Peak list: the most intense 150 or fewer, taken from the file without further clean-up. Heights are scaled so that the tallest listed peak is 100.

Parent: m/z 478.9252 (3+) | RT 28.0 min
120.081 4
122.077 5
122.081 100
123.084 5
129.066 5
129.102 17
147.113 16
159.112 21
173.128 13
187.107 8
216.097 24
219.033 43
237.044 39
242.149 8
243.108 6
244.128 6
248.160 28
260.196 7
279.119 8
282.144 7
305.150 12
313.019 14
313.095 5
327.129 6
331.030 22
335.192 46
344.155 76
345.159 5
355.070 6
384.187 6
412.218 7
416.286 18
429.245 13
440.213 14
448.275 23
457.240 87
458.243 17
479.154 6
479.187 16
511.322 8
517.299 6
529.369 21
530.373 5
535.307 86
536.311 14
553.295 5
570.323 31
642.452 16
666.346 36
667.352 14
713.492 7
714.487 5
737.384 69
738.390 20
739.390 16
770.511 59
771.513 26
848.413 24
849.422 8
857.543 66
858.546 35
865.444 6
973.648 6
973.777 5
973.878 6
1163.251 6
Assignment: TNQLIQAMSLSTK
Confidence in the match: 99%
Mods: none
Molecular formula: C60H107N17O21S
Monoisotopic mass: 1433.7548 Da
Mass error: -0.7 ppm
Cleavages seen: 11 of 12
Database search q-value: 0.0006
Protein match: Clathrin heavy chain (SS50377_14164, V6LQ88)
Residues: 83-95
Fragment annotation:
y1: 147.113
y2: 248.160
y3: 335.192
y4: 448.275
y5: 535.307
y6: 666.346
y7: 737.384
y8: 865.444
b2: 216.097
b3: 344.155
b4: 457.240
b5: 570.323
y1-H2O: 129.102
y5-H2O: 517.299
y8-NH3: 848.413
b3-NH3: 327.129
b4-NH3: 440.213
b5-NH3: 553.295
a4: 429.245
int(QL): 242.149
int(NQ): 243.108
b3 13C: 345.159
b4 13C: 458.243
y5 13C: 536.311
y6 13C: 667.352
y7 13C: 738.390
y7 13C2: 739.390
y8-NH3 13C: 849.422

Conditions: The material is from Spironucleus salmonicida. Conditions of this sample: extract: native anti-HA co-immunoprecipitation eluate. The digestion used trypsin. Note that the instrument was Orbitrap Fusion Lumos.